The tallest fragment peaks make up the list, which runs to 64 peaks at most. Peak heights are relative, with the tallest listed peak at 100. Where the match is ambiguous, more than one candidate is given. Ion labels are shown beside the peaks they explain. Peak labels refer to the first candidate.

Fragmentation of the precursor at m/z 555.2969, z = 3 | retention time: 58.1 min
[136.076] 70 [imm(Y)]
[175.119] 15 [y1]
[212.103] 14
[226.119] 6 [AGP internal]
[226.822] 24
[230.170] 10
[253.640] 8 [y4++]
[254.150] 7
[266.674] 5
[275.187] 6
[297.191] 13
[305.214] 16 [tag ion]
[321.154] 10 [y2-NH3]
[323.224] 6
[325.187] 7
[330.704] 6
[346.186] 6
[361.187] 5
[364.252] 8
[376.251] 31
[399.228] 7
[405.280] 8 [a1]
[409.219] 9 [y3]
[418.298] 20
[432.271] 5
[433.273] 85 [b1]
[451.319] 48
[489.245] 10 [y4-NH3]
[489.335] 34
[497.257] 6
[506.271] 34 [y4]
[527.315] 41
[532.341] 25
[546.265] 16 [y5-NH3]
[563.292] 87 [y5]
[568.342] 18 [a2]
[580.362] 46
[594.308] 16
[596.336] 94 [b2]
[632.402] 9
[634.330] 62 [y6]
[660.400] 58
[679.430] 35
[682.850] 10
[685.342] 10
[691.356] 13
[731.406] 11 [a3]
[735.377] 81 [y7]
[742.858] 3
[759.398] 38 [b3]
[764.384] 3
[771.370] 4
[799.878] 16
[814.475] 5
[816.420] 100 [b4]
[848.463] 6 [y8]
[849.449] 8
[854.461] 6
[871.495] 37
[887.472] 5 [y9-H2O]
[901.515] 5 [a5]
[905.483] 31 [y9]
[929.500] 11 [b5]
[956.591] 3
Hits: {"[TMTpro]-QYYGITAGPAYR": "high, 95%", "[TMTpro]-QYYGLTAGPAYR": "very low, 5%"}
I/L variants: identical fragment masses.
PTMs: a TMTpro tag on the N-terminus
Chemical formula: C71[13C]7H115N17[15N]2O21
Calculated monoisotopic mass: 1662.8690 Da
Precursor error: -0.1 ppm
Precursor neutral mass: 1662.869 Da
Peptide ends: one end was not made by the enzyme
Residues whose order the peaks leave open: A10-Y11

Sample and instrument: The peptides result from digestion with trypsin. The instrument used was Orbitrap Fusion Lumos.